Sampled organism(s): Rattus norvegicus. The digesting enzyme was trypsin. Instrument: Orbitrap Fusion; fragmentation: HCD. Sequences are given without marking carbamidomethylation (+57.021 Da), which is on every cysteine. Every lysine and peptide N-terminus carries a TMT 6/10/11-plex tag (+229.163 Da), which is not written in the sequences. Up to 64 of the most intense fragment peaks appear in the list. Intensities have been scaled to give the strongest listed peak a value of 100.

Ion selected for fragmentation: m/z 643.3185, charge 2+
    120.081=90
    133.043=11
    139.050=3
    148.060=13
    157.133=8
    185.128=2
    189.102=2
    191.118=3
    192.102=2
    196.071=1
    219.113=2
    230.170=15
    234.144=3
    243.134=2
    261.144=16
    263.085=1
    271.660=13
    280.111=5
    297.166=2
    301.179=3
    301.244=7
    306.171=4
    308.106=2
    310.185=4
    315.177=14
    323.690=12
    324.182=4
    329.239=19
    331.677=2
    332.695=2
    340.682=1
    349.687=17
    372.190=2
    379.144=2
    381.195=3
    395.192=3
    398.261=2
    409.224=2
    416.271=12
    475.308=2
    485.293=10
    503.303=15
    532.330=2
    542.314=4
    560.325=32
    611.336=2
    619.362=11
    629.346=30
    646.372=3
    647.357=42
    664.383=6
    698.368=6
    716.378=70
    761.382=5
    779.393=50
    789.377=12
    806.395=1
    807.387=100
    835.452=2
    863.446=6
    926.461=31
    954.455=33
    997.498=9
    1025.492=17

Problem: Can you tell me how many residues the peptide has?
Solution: Residue count: 10.

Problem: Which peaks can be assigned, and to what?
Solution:
148.06  y1 +E
261.14  y2 +L
329.24  b1 +V
416.27  b2 +S
503.30  b3 +S
560.33  b4 +G
647.36  b5 +S
807.39  b6 +C
954.46  b7 +F
1025.49  b8 +A
243.13  y2-H2O
398.26  b2-H2O
485.29  b3-H2O
542.31  b4-H2O
629.35  b5-H2O
789.38  b6-H2O
301.24  a1
475.31  a3
532.33  a4
619.36  a5
779.39  a6
926.46  a7
997.50  a8
157.13  int(AL-CO)
185.13  int(AL)
191.12  int(FA-CO)
219.11  int(FA)
280.11  int(CF-CO)
308.11  int(CF)
379.14  int(CFA)
120.08  F immonium
133.04  C(cam) immonium
230.17  whole tag

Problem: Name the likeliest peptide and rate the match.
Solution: VSSGSCFALE, 99%

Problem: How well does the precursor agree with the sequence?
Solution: The mass error is +0.1 ppm, as the calculated m/z is 643.3184.

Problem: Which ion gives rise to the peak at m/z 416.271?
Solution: At m/z 416.271 the ion is b2, which denotes the first 2 residues (VS), charge 1+.